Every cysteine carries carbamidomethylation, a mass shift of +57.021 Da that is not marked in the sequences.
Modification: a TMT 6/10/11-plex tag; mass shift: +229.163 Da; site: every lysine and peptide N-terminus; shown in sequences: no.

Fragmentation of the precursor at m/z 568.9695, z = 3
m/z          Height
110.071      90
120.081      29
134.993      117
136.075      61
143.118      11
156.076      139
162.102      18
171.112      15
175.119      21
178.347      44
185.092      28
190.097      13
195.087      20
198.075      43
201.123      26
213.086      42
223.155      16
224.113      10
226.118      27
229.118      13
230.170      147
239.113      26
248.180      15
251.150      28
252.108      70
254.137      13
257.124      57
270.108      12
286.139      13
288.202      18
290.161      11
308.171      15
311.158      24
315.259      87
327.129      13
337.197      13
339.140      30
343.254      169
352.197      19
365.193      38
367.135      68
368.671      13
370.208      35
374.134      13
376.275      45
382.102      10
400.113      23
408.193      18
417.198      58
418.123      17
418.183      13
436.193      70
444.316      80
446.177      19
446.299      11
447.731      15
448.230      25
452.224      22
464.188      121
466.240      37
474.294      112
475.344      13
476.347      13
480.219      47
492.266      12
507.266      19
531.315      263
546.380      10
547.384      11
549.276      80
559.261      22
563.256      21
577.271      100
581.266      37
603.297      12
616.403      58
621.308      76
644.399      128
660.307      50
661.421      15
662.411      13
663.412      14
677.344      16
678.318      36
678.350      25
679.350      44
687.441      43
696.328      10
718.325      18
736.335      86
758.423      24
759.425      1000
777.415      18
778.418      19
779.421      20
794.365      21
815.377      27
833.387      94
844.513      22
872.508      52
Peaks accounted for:
  156.08 y1
  257.12 y2
  370.21 y3
  507.27 y4
  254.14 y4^2+
  621.31 y6
  311.16 y6^2+
  736.34 y7
  368.67 y7^2+
  833.39 y8
  417.20 y8^2+
  343.25 b1
  474.29 b2
  531.32 b3
  644.40 b4
  759.43 b5
  872.51 b6
  239.11 y2-H2O
  352.20 y3-H2O
  603.30 y6-H2O
  718.33 y7-H2O
  815.38 y8-H2O
  408.19 y8-H2O^2+
  315.26 a1
  446.30 a2
  616.40 a4
  844.51 a6
  143.12 int GL-CO
  171.11 int GL
  185.09 int PD-CO
  195.09 int GH
  201.12 int LD-CO
  213.09 int PD
  223.16 int HL-CO
  229.12 int LD
  251.15 int HL
  252.11 int GGH
  270.11 int PDG
  286.14 int GLD
  308.17 int GHL
  327.13 int PDGG
  365.19 int GGHL
  367.14 int DGGH
  464.19 int PDGGH
  577.27 int PDGGHL
  110.07 Imm-H
  230.17 whole tag
Putative peptide: IMGLDLPDGGHLTH - 99%
Modifications: only the fixed ones
Chemical formula: C72[13C]4H122N19[15N]O22S
Intensity explained: 70%
Cleavage: one end was not made by the enzyme

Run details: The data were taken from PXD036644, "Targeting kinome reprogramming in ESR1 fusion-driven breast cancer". Organisms in this study: Homo sapiens and Mus musculus. Experimental condition: material: patient-derived xenograft tumor; clinical group: ER-positive breast cancer; fraction: 04. The peptides result from digestion with trypsin. MS/MS on LTQ Orbitrap, fragmentation by HCD.